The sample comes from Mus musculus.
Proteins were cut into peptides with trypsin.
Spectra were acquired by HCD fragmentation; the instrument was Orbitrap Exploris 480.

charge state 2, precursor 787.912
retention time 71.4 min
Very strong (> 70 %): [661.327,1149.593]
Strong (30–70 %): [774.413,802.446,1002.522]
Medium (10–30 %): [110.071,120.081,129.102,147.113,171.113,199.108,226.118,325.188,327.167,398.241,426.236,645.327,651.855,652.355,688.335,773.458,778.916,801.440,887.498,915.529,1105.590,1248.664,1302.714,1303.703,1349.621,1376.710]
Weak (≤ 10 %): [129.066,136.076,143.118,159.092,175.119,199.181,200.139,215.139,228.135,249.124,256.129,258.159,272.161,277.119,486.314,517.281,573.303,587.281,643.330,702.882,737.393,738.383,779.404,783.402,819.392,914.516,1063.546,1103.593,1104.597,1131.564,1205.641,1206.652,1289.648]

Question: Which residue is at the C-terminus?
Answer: Arginine (R).

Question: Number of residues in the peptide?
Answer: Residues: 14.

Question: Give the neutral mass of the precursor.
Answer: Neutral mass: 1573.809 Da; formula: (m/z − 1.00728) × 2.

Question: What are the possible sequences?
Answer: TPQVFDLLPSSSQR (prob. 99%)

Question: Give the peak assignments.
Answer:
y_6: 661.327
y_10: 1149.593
y_9: 1002.522
y_7: 774.413
b_4: 426.236
Imm-F: 120.081
y_11: 1248.664
y_8: 887.498
a_2: 171.113
PQ internal: 226.118
b_2: 199.108
b_3: 327.167
prec-H2O^2: 778.916
y_12: 1376.710
PQV internal: 325.188
b_6: 688.335
a_4: 398.241
y_1: 175.119
y_13^2: 737.393
prec-NH3^2: 779.404
QV-CO internal: 200.139
b_7-H2O: 783.402
PQVFD internal: 587.281
b_5: 573.303
QV internal: 228.135

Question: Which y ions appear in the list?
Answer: y1, y6, y7, y8, y9, y10, y11, y12 and y13.